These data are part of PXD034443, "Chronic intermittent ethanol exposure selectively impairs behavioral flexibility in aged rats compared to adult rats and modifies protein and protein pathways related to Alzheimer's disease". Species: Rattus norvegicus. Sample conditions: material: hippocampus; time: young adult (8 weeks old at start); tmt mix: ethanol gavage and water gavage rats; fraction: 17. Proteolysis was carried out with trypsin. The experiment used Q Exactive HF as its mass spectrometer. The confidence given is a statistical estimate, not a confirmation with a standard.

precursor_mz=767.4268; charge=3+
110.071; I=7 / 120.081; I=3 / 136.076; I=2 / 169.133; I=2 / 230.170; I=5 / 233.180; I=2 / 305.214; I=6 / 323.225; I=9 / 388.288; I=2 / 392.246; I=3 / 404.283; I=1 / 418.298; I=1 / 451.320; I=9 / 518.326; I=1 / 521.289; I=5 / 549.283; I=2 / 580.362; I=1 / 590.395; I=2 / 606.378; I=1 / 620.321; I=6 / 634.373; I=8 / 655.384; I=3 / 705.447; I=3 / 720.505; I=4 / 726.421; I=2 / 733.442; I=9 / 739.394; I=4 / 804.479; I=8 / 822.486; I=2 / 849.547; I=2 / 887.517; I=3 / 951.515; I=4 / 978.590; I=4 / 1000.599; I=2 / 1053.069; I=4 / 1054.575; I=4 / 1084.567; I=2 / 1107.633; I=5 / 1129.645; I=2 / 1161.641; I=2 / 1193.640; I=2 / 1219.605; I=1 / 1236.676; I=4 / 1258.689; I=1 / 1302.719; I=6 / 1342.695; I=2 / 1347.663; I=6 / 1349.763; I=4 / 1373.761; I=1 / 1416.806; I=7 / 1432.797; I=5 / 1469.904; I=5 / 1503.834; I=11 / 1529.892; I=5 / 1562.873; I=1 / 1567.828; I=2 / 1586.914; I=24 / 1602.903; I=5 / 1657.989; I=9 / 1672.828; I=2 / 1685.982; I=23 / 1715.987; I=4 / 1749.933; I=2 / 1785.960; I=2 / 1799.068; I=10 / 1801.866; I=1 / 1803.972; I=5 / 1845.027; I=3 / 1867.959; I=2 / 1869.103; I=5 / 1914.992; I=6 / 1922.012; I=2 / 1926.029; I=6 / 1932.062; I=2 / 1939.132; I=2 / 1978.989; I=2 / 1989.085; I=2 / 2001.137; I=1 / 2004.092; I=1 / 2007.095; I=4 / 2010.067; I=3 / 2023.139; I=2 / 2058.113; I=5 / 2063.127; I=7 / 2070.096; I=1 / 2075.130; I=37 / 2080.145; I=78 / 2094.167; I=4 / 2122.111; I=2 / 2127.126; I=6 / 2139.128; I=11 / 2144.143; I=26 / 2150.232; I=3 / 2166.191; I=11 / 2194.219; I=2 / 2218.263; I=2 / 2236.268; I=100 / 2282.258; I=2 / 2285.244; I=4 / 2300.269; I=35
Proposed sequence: [TMTpro]-SELVAM[Oxidation]LEEEELRK[TMTpro]
Est. probability: 90%
Elemental formula: C87[13C]14H172N20[15N]4O33S | Calculated mass: 2299.2590 Da | Precursor mass error: -0.2 ppm | Matched intensity: 23% | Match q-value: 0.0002 | From protein: ADP-ribosylation factor-like protein 1 (Arl1, P61212) | Position in protein: 105-118 | Precursor neutral mass: 2299.259 Da | Residues the ladder does not order: L12-R13
Fragment annotation:
305.214	tag ion
392.246	b1
451.320	y1
521.289	b2
590.395	y2-NH3
606.378	a3
634.373	b3
705.447	a4
720.505	y3
733.442	b4
804.479	b5
849.547	y4
887.517	b6-CH4SO
951.515	b6
978.590	y5
1000.599	b7-CH4SO
1107.633	y6
1129.645	b8-CH4SO
1193.640	b8
1236.676	y7
1258.689	b9-CH4SO
1349.763	y8
1432.797	y9-CH4SO
1503.834	y10-CH4SO
1567.828	y10
1602.903	y11-CH4SO
1715.987	y12-CH4SO
1785.960	b13-CH4SO
1845.027	y13-CH4SO
2300.269	prec